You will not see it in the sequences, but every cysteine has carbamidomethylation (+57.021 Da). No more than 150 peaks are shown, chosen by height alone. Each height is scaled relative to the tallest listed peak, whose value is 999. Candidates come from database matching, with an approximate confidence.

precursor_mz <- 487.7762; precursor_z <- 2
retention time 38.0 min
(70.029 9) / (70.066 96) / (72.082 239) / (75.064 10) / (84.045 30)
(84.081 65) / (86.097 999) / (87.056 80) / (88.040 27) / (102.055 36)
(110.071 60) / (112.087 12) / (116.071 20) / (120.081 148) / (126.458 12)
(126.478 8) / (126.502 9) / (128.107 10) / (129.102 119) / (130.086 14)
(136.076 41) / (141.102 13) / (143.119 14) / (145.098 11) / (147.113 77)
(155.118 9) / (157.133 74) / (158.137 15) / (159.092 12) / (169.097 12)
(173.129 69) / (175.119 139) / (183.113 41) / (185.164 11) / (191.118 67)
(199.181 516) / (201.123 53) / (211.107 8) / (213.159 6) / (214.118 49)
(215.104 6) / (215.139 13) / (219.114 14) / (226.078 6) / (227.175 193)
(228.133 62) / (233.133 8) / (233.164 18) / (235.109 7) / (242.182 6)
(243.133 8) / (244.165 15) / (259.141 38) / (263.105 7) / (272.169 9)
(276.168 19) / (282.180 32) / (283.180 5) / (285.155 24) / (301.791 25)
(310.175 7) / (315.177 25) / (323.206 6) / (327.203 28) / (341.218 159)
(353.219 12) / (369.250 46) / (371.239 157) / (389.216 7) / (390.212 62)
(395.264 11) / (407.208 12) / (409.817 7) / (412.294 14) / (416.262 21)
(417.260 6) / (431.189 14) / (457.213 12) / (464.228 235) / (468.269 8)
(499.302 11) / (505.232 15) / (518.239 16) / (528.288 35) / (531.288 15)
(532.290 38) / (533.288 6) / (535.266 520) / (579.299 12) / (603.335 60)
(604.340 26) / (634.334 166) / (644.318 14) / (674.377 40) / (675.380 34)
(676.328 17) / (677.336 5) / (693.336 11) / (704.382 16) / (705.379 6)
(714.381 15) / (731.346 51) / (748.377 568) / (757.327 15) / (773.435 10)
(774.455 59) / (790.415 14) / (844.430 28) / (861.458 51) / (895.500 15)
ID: LLNVAGMTR, very high
Formula: C41H75N13O12S; Calculated mass: 973.5379 Da; Explained intensity: 65%; Backbone bonds with an ion: 8 of 8; Measured neutral mass: 973.538 Da; Stretches of unproven order: none
Peak labels: 72.08 immonium V; 86.10 immonium L/I; 87.06 immonium N; 112.09 immonium R-NH3; 175.12 y1; 199.18 a2; 214.12 internal-NV; 227.18 b2; 228.13 internal-LN; 259.14 y2-NH3; 276.17 y2; 285.16 internal-NVA; 323.21 b3-H2O; 327.20 internal-LNV; 341.22 b3; 407.21 y3; 464.23 y4; 518.24 y5-NH3; 535.27 y5; 634.33 y6; 731.35 y7-NH3; 748.38 y7; 844.43 y8-NH3; 861.46 y8

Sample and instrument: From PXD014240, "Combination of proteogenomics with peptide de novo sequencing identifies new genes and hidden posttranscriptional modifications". Sampled organism(s): Sordaria macrospora. Sample conditions: strain: R19027 (wild type); genotype: wild type; genome: PRJNA391581; material: mycelium; time: 7 days; medium: BMM liquid medium; method: trypsin digestion, pH 8. Peptides were produced with trypsin as the protease.